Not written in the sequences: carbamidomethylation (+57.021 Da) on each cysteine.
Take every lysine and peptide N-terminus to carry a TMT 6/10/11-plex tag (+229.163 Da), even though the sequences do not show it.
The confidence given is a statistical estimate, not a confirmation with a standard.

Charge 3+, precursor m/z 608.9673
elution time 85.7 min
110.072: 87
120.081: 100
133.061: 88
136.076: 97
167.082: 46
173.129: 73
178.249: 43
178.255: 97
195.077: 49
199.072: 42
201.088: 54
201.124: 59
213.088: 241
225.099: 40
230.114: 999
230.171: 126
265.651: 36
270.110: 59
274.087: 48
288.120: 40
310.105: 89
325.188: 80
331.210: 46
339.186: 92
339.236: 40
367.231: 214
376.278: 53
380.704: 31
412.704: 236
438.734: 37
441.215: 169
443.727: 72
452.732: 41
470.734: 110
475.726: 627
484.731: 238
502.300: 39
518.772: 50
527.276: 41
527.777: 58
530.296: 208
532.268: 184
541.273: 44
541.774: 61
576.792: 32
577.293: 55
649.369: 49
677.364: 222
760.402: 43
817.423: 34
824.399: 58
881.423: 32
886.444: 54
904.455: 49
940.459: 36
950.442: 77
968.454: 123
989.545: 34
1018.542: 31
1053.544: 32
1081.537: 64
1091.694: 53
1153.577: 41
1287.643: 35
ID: HYFM(ox)GSLAESLNPN
Estimated probability: 99%
Also possible: n/a
Mods: oxidation on M4
Chemical formula: C78[13C]4H122N19[15N]O25S
Calculated monoisotopic mass: 1823.8715 Da
Precursor mass error: +4.7 ppm
Matched intensity: 79%
Cleavages seen: 10 of 13
Order taken from the database: E9-N12
Fragment annotation: {"y1": 133.061, "y2": 230.114, "b1": 367.231, "b2": 530.296, "b2++": 265.651, "b3": 677.364, "b3++": 339.186, "b4": 824.399, "b4++": 412.704, "b5": 881.423, "b5++": 441.215, "b6": 968.454, "b6++": 484.731, "b7": 1081.537, "b7++": 541.273, "b8++": 576.792, "y2-NH3": 213.088, "b4-CH4SO": 760.402, "b5-CH4SO": 817.423, "b6-CH4SO": 904.455, "b6-H2O": 950.442, "b6-H2O++": 475.726, "b7-H2O++": 532.268, "a1": 339.236, "a2": 502.300, "a3": 649.369, "a6": 940.459, "a7": 1053.544, "SL-CO internal": 173.129, "AE internal": 201.088, "SL internal": 201.124, "AES-H2O internal": 270.110, "AES internal": 288.120, "LNP internal": 325.188, "H immonium": 110.072, "F immonium": 120.081, "Y immonium": 136.076, "intact tag": 230.171}

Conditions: Source species: Desulfitobacterium hafniense DCB-2. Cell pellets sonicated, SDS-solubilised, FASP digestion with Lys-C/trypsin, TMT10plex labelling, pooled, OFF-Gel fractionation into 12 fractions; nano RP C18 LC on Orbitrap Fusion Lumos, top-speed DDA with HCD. Recorded for this sample: strain: DCB-2; material: cells; extract: OFF-Gel peptide fraction; fraction: 04. The digestion used trypsin. Data were collected with HCD fragmentation on Orbitrap Fusion Lumos.